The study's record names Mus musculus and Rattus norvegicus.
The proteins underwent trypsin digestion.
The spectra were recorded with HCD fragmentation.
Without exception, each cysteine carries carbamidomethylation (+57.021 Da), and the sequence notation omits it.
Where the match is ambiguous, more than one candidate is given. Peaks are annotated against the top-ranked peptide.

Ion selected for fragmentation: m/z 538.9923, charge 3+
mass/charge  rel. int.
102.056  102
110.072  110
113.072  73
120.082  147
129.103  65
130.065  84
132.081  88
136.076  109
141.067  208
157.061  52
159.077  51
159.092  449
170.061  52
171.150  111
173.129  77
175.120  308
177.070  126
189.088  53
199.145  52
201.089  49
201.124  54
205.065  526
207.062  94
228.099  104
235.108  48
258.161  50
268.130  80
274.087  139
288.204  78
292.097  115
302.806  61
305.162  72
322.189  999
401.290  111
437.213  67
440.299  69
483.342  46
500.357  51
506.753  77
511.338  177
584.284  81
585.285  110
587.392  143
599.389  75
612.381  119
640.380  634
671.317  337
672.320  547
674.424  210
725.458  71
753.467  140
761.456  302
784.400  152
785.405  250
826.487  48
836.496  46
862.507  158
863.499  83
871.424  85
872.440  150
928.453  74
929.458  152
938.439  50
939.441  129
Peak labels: 175.120 [y1]; 288.204 [y2]; 401.290 [y3]; 500.357 [y4]; 587.392 [y5]; 674.424 [y6]; 761.456 [y7]; 862.507 [y8]; 440.299 [b4]; 511.338 [b5]; 640.380 [b6]; 753.467 [b7]; 836.496 [b8-H2O]; 483.342 [a5]; 102.056 [E immonium]
Potential peptides: {"RLVAAELTSSSVLIR": "99%"}
Modified residues: none
Elemental formula: C70H127N21O22
Neutral mass: 1613.955 Da
Stretches of unproven order: R1-A4
Probable second peptide in the scan: M(ox)GSISFDFR [z=2] - 205.065 [b2]; 292.097 [b3]; 322.189 [y2]; 437.213 [y3]; 584.284 [y4]; 671.317 [y5]; 784.400 [y6]; 928.453 [y8]